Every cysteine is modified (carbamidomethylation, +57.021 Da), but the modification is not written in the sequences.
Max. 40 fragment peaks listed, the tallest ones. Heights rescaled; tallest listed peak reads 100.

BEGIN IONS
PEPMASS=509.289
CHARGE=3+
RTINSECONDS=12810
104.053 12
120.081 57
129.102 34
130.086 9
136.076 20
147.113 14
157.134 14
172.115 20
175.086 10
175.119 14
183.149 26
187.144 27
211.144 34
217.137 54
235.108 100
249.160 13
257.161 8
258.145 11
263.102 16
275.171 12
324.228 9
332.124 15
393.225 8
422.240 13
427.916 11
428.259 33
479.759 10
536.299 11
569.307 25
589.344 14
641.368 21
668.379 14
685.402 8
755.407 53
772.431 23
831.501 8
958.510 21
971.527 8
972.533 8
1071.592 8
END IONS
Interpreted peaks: 175.119: y1+ | 428.259: y4+ | 685.402: y6+ | 772.431: y7+ | 958.510: y8+ | 479.759: y8++ | 1071.592: y9+ | 536.299: y9++ | 641.368: y11++ | 427.916: y11+++ | 257.161: y2-NH3+ | 668.379: y6-NH3+ | 755.407: y7-NH3+ | 217.137: a2+ | 324.228: int LPL | 104.053: imm. M
Leading candidate: MLPLIWSKEPGVR, 0.99
Calculated mass: 1524.8487 Da | Explained intensity: 37% | Backbone bonds with an ion: 7 of 12 | Protein: Condensin complex subunit 1 (NCAPD2, Q15021) | Neutral mass: 1524.845 Da | Stretches of unproven order: M1-L2, P3-L4, K8-E9, P10-V12

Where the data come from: In terms of species, the sample is from Homo sapiens. Sample details: material: cell line; strain: PEO1. Cleaved with trypsin. Fragmentation was carried out by HCD.